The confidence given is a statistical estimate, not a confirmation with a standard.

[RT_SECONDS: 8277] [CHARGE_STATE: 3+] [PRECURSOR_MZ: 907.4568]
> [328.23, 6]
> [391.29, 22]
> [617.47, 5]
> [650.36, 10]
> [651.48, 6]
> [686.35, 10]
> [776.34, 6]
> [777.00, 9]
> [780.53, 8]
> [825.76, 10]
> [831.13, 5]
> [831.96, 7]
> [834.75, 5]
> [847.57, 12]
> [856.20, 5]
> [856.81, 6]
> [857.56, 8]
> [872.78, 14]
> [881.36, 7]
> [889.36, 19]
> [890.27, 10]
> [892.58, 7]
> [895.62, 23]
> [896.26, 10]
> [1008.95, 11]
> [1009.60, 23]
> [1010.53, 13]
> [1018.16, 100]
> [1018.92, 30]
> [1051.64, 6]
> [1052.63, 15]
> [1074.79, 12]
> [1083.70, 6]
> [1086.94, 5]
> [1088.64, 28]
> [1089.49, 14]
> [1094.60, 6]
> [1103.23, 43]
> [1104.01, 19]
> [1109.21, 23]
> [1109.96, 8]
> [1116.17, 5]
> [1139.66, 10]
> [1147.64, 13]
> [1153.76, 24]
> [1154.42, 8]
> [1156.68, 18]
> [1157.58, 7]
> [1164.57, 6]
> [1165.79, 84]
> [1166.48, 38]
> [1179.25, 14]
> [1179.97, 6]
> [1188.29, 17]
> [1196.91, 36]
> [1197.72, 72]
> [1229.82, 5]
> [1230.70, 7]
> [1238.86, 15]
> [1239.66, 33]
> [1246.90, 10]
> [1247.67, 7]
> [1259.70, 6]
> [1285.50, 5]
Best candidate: DLVSTGIPYHSYQSYTQYILFPK [99%]
Modifications: none
Molecular formula: C129H186N28O37
Monoisotopic mass: 2719.3534 Da
Matched intensity: 48%
Backbone bonds with an ion: 13 of 22
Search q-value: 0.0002
Order not fixed by the main ion series: D1-L2, P8-H10, S11-Q13, S14-Y15, T16-Q17, F21-K23
Assigned peaks: y3 at 391.29 | y5 at 617.47 | y6 at 780.53 | y8 at 1009.60 | y10 at 1259.70 | y16 2+ at 1018.16 | y17 2+ at 1074.79 | y18 2+ at 1103.23 | y19 2+ at 1153.76 | y20 2+ at 1196.91 | y21 2+ at 1246.90 | b3 at 328.23 | b7 at 686.35 | b10 at 1083.70 | b18 2+ at 1052.63 | b19 2+ at 1109.21 | b20 2+ at 1165.79 | y16-H2O 2+ at 1008.95 | y20-H2O 2+ at 1188.29 | b15-H2O 2+ at 847.57 | b20-H2O 2+ at 1156.68 | y8 M+1 at 1010.53

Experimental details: Sample from Magallana gigas. Experimental condition: material: gill mitochondria; extract: phosphoprotein-enriched mitochondrial proteins. Proteolytic enzyme: trypsin. Fragmentation type: CID. Fragment masses are of low resolution, good to about 0.5 m/z.